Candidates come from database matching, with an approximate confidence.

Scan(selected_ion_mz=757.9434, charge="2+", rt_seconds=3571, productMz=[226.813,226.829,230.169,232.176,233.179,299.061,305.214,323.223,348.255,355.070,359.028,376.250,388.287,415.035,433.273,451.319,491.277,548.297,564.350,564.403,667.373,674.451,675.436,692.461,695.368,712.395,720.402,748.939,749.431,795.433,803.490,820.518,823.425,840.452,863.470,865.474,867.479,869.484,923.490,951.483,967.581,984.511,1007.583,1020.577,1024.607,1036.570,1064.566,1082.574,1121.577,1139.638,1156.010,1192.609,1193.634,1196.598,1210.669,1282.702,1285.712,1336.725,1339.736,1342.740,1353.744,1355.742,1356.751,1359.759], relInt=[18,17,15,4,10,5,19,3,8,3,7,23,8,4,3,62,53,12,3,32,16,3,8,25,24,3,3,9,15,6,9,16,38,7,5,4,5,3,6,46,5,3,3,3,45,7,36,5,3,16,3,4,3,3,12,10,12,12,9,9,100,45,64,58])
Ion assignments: 451.319 y1, 564.403 y2, 692.461 y3, 820.518 y4, 967.581 y5, 1024.607 y6, 1139.638 y7, 376.250 b1, 491.277 b2, 548.297 b3, 695.368 b4, 823.425 b5, 951.483 b6, 1064.566 b7, 674.451 y3-H2O, 675.436 y3-NH3, 803.490 y4-NH3, 1007.583 y6-NH3, 348.255 a1, 667.373 a4, 795.433 a5, 923.490 a6, 1036.570 a7, 748.939 prec-H2O++, 749.431 prec-NH3++, 305.214 cleaved tag
Hits:
1) [TMTpro]-ADGFQQLK[TMTpro]	99%
Modified residues: a TMTpro tag on the N-terminus and a TMTpro tag on K8
Molecular formula: C56[13C]14H113N13[15N]4O19
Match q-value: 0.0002
Measured neutral mass: 1513.872 Da
Residues whose order the peaks leave open: none

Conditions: Digested with trypsin. Instrument | Orbitrap Fusion Lumos.